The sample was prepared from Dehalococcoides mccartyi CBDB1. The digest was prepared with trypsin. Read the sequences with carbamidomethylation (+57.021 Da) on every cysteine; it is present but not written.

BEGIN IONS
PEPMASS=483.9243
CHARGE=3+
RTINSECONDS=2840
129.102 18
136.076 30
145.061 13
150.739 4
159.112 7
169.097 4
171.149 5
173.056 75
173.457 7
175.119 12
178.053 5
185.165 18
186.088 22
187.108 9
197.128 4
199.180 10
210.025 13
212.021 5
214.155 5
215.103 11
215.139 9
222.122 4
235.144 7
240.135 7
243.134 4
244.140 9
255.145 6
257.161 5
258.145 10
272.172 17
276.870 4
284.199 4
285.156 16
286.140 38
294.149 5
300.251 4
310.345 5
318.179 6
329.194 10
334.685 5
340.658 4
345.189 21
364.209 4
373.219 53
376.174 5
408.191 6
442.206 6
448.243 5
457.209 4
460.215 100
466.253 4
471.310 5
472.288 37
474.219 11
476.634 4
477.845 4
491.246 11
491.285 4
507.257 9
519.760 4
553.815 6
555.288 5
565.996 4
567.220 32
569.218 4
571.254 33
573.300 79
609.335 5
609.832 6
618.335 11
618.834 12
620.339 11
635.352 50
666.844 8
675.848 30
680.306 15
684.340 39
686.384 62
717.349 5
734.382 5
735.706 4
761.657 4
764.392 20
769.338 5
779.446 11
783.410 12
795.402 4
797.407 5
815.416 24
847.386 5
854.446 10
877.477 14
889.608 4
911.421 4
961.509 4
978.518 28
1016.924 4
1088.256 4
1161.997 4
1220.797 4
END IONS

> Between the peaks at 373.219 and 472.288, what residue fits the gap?
The gap equals 99.069 and corresponds to valine (V), which has a residue mass of 99.068.

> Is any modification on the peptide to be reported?
Modifications to report: none.

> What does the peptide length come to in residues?
12 residues.

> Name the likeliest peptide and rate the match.
VDEKTLEYVTPR (confident)

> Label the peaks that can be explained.
y3 373.219, y5 635.352, y4 472.288, Y immonium 136.076, y11++ 675.848, y8 978.518, b7 815.416, y6 764.392, y2 272.172, y7 877.477, y10++ isotope 618.834, y1 175.119, y10++ 618.335, b2 215.103, internal-DEKT 474.219, a2 187.108, y11-H2O++ 666.844, y9++ 553.815, y10-H2O++ isotope 609.832, y5++ 318.179, y2-NH3 255.145, b7-H2O 797.407, b6-H2O++ 334.685, y10-H2O++ 609.335

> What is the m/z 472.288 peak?
The identity of the m/z 472.288 peak is y4: the last 4 residues (VTPR), charge 1+.

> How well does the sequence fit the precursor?
Calculation gives m/z 483.9243, hence an error of 0.0 ppm.

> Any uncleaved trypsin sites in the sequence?
1 missed, following K4.